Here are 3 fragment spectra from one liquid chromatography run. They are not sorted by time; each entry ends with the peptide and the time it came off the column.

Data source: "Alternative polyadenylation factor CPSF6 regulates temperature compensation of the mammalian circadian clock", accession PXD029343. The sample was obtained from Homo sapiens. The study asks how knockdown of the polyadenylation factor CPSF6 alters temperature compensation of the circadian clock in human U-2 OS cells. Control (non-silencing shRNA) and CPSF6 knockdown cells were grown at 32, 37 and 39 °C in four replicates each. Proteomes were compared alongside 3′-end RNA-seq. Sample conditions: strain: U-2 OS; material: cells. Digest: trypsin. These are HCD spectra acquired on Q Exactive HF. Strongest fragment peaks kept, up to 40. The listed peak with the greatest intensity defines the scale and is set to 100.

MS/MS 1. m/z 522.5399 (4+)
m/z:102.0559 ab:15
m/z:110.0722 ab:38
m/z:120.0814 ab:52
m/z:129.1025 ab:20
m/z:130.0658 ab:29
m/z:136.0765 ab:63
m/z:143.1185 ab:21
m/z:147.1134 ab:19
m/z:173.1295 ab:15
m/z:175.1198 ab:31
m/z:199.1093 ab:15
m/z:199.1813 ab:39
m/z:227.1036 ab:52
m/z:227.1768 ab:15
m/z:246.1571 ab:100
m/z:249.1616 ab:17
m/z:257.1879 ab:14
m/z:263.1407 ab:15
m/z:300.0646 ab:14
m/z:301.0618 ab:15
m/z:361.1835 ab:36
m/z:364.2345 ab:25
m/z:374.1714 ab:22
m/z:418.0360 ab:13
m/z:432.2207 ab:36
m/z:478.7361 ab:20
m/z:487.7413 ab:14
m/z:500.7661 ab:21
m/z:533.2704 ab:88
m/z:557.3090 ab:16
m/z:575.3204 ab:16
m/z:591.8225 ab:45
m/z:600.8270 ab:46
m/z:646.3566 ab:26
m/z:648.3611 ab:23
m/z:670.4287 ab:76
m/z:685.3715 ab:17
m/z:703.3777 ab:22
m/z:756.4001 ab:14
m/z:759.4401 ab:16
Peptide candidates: {"ILHVDN(deam)HIGISIAGLTADAR": "probable, 90%"}
Ions assigned:
* 175.1198 = y1
* 246.1571 = y2
* 361.1835 = y3
* 432.2207 = y4
* 533.2704 = y5
* 646.3566 = y6
* 703.3777 = y7
* 227.1768 = b2
* 364.2345 = b3
* 500.7661 = b9++
* 557.3090 = b10++
* 600.8270 = b11++
* 685.3715 = y7-H2O
* 756.4001 = y8-H2O
* 591.8225 = b11-H2O++
* 648.3611 = b12-H2O++
* 199.1813 = a2
* 110.0722 = immonium H
tR = 78.9 min

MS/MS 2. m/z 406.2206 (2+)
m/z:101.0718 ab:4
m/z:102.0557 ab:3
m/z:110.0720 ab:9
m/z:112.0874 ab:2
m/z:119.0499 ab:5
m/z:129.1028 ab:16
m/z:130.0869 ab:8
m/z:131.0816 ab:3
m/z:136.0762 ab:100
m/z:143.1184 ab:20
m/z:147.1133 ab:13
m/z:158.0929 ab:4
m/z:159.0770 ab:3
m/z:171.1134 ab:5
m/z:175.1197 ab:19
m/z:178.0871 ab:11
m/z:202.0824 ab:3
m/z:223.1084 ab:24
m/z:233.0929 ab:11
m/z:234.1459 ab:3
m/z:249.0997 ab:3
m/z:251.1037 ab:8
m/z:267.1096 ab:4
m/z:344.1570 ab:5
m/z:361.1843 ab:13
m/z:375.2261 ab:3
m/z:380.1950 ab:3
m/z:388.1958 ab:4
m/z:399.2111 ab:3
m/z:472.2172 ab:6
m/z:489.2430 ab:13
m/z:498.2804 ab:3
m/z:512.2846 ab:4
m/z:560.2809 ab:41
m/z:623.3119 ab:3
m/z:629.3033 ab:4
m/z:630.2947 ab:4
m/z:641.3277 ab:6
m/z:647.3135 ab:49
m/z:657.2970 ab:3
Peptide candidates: {"AVEHIN(deam)K": "probable, 95%"}
Ions assigned:
* 147.1133 = y1
* 375.2261 = y3
* 512.2846 = y4
* 641.3277 = y5
* 171.1134 = b2
* 129.1028 = y1-H2O
* 130.0869 = y1-NH3
* 623.3119 = y5-H2O
* 647.3135 = b6-H2O
* 143.1184 = a2
* 380.1950 = EHI internal
* 102.0557 = immonium E
* 110.0720 = immonium H
tR = 6.6 min

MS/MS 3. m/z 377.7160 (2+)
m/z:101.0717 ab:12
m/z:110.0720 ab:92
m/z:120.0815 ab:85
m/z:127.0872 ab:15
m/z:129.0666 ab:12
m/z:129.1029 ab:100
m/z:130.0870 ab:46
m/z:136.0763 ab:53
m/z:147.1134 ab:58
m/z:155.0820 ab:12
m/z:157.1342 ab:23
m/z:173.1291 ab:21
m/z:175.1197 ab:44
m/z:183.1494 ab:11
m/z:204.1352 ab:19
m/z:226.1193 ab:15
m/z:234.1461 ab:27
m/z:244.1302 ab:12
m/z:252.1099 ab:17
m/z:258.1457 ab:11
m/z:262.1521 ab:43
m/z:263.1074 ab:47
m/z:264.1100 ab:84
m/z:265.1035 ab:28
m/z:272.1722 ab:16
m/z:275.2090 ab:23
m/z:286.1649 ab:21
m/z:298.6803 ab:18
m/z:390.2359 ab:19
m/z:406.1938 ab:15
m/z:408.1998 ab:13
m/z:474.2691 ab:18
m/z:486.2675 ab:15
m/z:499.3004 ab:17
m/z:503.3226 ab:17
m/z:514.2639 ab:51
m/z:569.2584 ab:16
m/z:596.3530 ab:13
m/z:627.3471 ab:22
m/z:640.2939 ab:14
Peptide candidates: {"HNVGLSK": "probable, 95%"}
Ions assigned:
* 147.1134 = y1
* 234.1461 = y2
* 503.3226 = y5
* 252.1099 = b2
* 408.1998 = b4
* 129.1029 = y1-H2O
* 130.0870 = y1-NH3
* 258.1457 = GLS internal
* 110.0720 = immonium H
tR = 12.5 min